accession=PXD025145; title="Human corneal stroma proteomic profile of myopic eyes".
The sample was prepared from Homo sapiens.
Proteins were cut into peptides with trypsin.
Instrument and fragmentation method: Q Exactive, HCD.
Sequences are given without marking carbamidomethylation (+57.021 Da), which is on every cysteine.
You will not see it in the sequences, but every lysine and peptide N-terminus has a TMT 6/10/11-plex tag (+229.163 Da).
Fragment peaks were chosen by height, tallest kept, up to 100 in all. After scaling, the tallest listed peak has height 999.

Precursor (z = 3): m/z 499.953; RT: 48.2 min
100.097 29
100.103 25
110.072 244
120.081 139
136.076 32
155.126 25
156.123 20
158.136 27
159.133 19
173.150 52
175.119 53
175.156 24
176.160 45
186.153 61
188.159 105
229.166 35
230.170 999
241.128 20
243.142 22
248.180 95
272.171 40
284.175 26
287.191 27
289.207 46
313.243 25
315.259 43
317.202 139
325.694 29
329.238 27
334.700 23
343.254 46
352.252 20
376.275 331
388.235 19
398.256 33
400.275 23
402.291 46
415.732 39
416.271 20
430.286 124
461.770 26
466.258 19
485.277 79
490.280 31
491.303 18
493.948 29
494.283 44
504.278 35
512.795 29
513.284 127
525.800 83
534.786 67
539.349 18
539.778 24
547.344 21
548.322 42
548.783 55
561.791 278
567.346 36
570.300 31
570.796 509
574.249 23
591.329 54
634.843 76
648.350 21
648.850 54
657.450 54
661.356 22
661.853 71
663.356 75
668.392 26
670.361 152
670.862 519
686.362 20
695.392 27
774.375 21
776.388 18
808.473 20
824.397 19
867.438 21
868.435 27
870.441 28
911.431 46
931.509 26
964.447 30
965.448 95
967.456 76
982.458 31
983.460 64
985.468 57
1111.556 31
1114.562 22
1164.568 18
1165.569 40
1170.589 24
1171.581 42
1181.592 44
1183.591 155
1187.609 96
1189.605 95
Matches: unknown